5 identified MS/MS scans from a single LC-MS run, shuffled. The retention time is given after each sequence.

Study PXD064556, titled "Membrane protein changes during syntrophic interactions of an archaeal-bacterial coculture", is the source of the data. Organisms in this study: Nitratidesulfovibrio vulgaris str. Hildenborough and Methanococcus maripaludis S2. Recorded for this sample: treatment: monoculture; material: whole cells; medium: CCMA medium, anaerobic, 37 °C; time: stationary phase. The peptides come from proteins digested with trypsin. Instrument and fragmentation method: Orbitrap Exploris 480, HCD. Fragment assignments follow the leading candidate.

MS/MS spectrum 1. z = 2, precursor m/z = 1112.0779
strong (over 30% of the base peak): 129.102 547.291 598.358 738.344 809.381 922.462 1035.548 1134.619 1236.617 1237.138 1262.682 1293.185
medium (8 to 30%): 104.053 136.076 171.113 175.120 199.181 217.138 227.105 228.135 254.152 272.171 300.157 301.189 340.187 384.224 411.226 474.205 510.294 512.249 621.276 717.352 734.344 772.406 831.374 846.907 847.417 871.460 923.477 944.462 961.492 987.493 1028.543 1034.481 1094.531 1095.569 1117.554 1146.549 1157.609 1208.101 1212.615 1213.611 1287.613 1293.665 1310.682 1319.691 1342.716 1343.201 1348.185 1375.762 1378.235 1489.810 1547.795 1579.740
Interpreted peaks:
| m/z | ion |
|---|---|
| 738.344 | y6+ |
| 809.381 | y7+ |
| 1262.682 | y11+ |
| 1035.548 | y9+ |
| 922.462 | y8+ |
| 1134.619 | y10+ |
| 1489.810 | y13+ |
| 136.076 | imm(Y) |
| 474.205 | b4+ |
| 1375.762 | y12+ |
| 734.344 | b6+ |
| 831.374 | b7-NH3+ |
| 175.120 | y1+ |
| 961.492 | b8+ |
| 621.276 | b5+ |
| 217.138 | a2+ |
| 944.462 | b8-NH3+ |
| 411.226 | LAPE internal |
| 512.249 | y4+ |
| 227.105 | PE internal |
| 104.053 | imm(M) |
| 228.135 | IN internal |
Best hit: MINDFLNIQVLLAPESYSR (prob. 0.99)
RT (min): 52.3

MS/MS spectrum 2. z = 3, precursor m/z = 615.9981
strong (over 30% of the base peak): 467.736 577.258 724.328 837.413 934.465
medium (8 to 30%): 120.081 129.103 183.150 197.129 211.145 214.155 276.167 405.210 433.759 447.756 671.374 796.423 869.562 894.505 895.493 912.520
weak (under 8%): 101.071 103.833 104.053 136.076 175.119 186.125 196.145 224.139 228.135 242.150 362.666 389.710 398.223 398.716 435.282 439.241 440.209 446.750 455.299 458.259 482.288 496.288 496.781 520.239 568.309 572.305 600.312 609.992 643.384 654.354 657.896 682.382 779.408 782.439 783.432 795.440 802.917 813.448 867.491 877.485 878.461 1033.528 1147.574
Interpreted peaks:
| m/z | ion |
|---|---|
| 934.465 | y8+ |
| 724.328 | y6+ |
| 577.258 | y5+ |
| 467.736 | y8++ |
| 837.413 | y7+ |
| 183.150 | PL-CO internal |
| 895.493 | b8-NH3+ |
| 796.423 | b7-NH3+ |
| 214.155 | a2+ |
| 120.081 | imm(F) |
| 211.145 | PL internal |
| 405.210 | y3+ |
| 276.167 | y2+ |
| 197.129 | VP internal |
| 894.505 | b8-H2O+ |
| 447.756 | b8-H2O++ |
| 912.520 | b8+ |
| 1147.574 | y10+ |
| 609.992 | p-H2O+++ |
| 682.382 | b6-NH3+ |
| 520.239 | y4+ |
| 175.119 | y1+ |
| 813.448 | b7+ |
| 455.299 | KINV internal |
| 398.716 | b7-NH3++ |
| 242.150 | b2+ |
| 795.440 | b7-H2O+ |
| 802.917 | y14++ |
| 496.288 | b9-H2O++ |
| 228.135 | IN internal |
| 224.139 | b2-H2O+ |
| 398.223 | b7-H2O++ |
| 101.071 | a1+ |
| 1033.528 | y9+ |
| 458.259 | LSEK internal |
| 362.666 | y6++ |
| 568.309 | b5-H2O+ |
| 496.781 | b9-NH3++ |
Best hit: QLSEKINVPLFGDETR (prob. 0.99)
RT (min): 30.4

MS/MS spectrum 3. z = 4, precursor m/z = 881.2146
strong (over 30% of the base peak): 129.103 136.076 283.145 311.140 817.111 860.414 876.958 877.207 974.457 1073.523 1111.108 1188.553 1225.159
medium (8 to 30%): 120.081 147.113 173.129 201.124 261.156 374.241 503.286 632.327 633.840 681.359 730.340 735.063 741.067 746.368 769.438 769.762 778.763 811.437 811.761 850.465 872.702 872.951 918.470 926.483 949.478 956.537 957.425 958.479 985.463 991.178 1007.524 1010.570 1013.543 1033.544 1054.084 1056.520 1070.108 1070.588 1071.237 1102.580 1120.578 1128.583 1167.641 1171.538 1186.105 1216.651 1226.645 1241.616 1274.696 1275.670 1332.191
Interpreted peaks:
| m/z | ion |
|---|---|
| 817.111 | b20+++ |
| 877.207 | p-NH3++++ M+1 |
| 1225.159 | b20++ |
| 974.457 | y8+ |
| 876.958 | p-NH3++++ |
| 283.145 | a2+ |
| 1111.108 | b18++ |
| 129.103 | y1-H2O+ |
| 311.140 | b2+ |
| 860.414 | y7+ |
| 1188.553 | y10+ |
| 136.076 | imm(Y) |
| 1073.523 | y9+ |
| 261.156 | y2+ |
| 1033.544 | y26+++ |
| 1010.570 | b16++ |
| 741.067 | b18+++ |
| 1071.237 | y27+++ |
| 746.368 | y6+ |
| 503.286 | y4+ |
| 1274.696 | b21++ |
| 374.241 | y3+ |
| 1167.641 | b19++ |
| 1186.105 | y20++ |
| 120.081 | imm(F) |
| 957.425 | y8-NH3+ |
| 632.327 | y5+ |
| 147.113 | y1+ |
| 778.763 | b19+++ |
| 1128.583 | y19++ |
| 1054.084 | b17++ |
| 1007.524 | y17++ |
| 173.129 | LS-CO internal |
| 201.124 | LS internal |
| 633.840 | b10++ |
| 1241.616 | y21-NH3++ |
| 1216.651 | b20-NH3++ |
| 1171.538 | y10-NH3+ |
| 681.359 | b5+ |
| 1102.580 | b18-NH3++ |
Best hit: YFIKETKLQDEIERILSNIDVNNNEELNK (prob. 0.99)
RT (min): 46.6

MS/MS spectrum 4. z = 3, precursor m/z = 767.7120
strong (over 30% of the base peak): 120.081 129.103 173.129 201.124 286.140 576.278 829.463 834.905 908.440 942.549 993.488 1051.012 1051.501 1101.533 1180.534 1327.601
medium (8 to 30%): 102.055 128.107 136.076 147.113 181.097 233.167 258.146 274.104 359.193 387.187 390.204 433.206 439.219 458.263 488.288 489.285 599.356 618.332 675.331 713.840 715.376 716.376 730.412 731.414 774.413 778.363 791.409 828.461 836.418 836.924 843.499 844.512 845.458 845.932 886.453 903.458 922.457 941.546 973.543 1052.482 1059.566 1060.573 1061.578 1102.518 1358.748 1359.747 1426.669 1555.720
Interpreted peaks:
| m/z | ion |
|---|---|
| 1051.501 | y8+ |
| 173.129 | a2+ |
| 908.440 | y14++ |
| 1051.012 | y17++ |
| 201.124 | b2+ |
| 1327.601 | y10+ |
| 120.081 | imm(F) |
| 1101.533 | y18++ |
| 129.103 | y1-H2O+ |
| 993.488 | y16++ |
| 286.140 | DGL internal |
| 1180.534 | y9+ |
| 576.278 | y4+ |
| 834.905 | y13++ |
| 1426.669 | y11+ |
| 439.219 | y3+ |
| 147.113 | y1+ |
| 136.076 | imm(Y) |
| 274.104 | TDG internal |
| 791.409 | y6+ |
| 1555.720 | y12+ |
| 258.146 | y2-H2O+ |
| 778.363 | y12++ |
| 390.204 | FLE internal |
| 922.457 | y7+ |
| 387.187 | TDGL internal |
| 433.206 | DGLF internal |
| 713.840 | y11++ |
| 102.055 | imm(E) |
Best hit: VTDGLFLEVFEEMSKHYEK (prob. 0.99)
Probably mixed in: NKTNISGILPTVSEILENVQK, charge 3, m/z 766.43; its peaks: y4+ 488.288, b7+ 715.376, y6+ 730.412, b8+ 828.461, y7+ 843.499, b9+ 941.546, y9+ 1059.566
RT (min): 46.6

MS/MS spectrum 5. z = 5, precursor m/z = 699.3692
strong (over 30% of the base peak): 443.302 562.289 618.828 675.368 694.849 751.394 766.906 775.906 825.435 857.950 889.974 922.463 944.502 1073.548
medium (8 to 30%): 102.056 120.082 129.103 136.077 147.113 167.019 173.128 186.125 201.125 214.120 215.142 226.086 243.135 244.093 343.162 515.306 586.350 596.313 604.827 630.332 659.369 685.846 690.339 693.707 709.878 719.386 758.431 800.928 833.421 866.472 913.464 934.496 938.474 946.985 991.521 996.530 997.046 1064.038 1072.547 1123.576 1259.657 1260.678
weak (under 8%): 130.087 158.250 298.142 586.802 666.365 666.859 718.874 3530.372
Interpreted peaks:
| m/z | ion |
|---|---|
| 751.394 | y14++ |
| 857.950 | y16++ |
| 694.849 | y13++ |
| 775.906 | b14++ |
| 618.828 | b11++ |
| 675.368 | b12++ |
| 825.435 | b15++ |
| 1073.548 | y10+ |
| 922.463 | y17++ |
| 443.302 | y4+ |
| 944.502 | y9+ |
| 766.906 | b14-H2O++ |
| 889.974 | b16++ |
| 562.289 | b10++ |
| 946.985 | b17++ |
| 630.332 | y12++ |
| 800.928 | y15++ |
| 102.056 | imm(E) |
| 685.846 | y13-H2O++ |
| 758.431 | y7+ |
| 659.369 | y6+ |
| 938.474 | b17-NH3++ |
| 1072.547 | y20++ |
| 1259.657 | y12+ |
| 120.082 | imm(F) |
| 129.103 | b2++ |
| 1123.576 | b10+ |
| 186.125 | NV-CO internal |
| 709.878 | b13-H2O++ |
| 996.530 | b18++ |
| 243.135 | EI internal |
| 173.128 | LS-CO internal |
| 244.093 | EN internal |
| 913.464 | y17-H2O++ |
| 343.162 | NVE internal |
| 201.125 | LS internal |
| 214.120 | NV internal |
| 147.113 | y1+ |
| 1064.038 | y20-NH3++ |
| 215.142 | EI-CO internal |
| 718.874 | b13++ |
| 586.802 | y11++ |
| 298.142 | EPA internal |
| 130.087 | y1-NH3+ |
| 666.859 | b12-NH3++ |
| 666.365 | b12-H2O++ |
Best hit: KKLSFSSSEEIISNVENVLESVEGEVSEPAKK (prob. 0.99)
RT (min): 50.6